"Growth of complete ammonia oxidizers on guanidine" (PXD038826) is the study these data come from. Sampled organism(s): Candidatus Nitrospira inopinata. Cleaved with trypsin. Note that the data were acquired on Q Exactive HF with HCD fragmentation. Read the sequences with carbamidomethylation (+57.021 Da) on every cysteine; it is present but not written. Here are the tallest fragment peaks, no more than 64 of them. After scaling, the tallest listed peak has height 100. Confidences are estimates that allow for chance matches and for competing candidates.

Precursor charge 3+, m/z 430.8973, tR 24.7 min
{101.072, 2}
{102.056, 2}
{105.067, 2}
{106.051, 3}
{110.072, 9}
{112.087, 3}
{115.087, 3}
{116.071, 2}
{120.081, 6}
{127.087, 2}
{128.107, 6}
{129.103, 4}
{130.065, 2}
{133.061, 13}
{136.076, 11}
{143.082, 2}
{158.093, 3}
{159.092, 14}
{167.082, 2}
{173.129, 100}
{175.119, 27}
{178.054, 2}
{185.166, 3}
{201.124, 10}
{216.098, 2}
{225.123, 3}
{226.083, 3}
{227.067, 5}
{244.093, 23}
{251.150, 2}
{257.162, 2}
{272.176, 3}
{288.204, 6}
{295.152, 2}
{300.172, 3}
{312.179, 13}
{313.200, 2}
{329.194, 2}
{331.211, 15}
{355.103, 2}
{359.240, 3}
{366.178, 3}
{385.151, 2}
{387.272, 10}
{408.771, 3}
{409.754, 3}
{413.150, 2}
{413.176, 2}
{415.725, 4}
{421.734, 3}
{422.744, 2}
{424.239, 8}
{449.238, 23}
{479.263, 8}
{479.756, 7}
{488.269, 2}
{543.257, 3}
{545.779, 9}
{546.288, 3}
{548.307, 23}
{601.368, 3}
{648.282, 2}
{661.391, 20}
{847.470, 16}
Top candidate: SIDQWLVHHR (99%)
Modifications: none | Elemental formula: C58H87N19O15 | Calculated monoisotopic mass: 1289.6629 Da | Bond coverage: 8 of 9 | Source protein: Transcriptional regulator, LysR family (NITINOP_0493, A0A0S4KQ38) | Position in protein: 208-217 | Species: Candidatus Nitrospira | Neutral mass: 1289.670 Da
Peaks accounted for:
{101.072, 2} "imm(Q)"
{102.056, 2} "n/a"
{105.067, 2} "n/a"
{106.051, 3} "n/a"
{110.072, 9} "imm(H)"
{112.087, 3} "imm(R-17)"
{115.087, 3} "n/a"
{116.071, 2} "n/a"
{120.081, 6} "n/a"
{127.087, 2} "n/a"
{128.107, 6} "n/a"
{129.103, 4} "n/a"
{130.065, 2} "n/a"
{133.061, 13} "n/a"
{136.076, 11} "n/a"
{143.082, 2} "n/a"
{158.093, 3} "y1-17"
{159.092, 14} "imm(W)"
{167.082, 2} "n/a"
{173.129, 100} "a2"
{175.119, 27} "y1"
{178.054, 2} "n/a"
{185.166, 3} "n/a"
{201.124, 10} "b2"
{216.098, 2} "int. DQ-28"
{225.123, 3} "y3(2+)"
{226.083, 3} "n/a"
{227.067, 5} "n/a"
{244.093, 23} "int. DQ"
{251.150, 2} "n/a"
{257.162, 2} "n/a"
{272.176, 3} "int. WL-28"
{288.204, 6} "n/a"
{295.152, 2} "y2-17"
{300.172, 3} "int. WL"
{312.179, 13} "y2"
{313.200, 2} "n/a"
{329.194, 2} "n/a"
{331.211, 15} "n/a"
{355.103, 2} "n/a"
{359.240, 3} "n/a"
{366.178, 3} "n/a"
{385.151, 2} "n/a"
{387.272, 10} "n/a"
{408.771, 3} "n/a"
{409.754, 3} "n/a"
{413.150, 2} "n/a"
{413.176, 2} "n/a"
{415.725, 4} "y6-17(2+)"
{421.734, 3} "n/a"
{422.744, 2} "n/a"
{424.239, 8} "y6(2+)"
{449.238, 23} "y3"
{479.263, 8} "n/a"
{479.756, 7} "y7-17(2+)"
{488.269, 2} "y7(2+)"
{543.257, 3} "int. IDQW"
{545.779, 9} "y8(2+)"
{546.288, 3} "n/a"
{548.307, 23} "y4"
{601.368, 3} "n/a"
{648.282, 2} "n/a"
{661.391, 20} "y5"
{847.470, 16} "y6"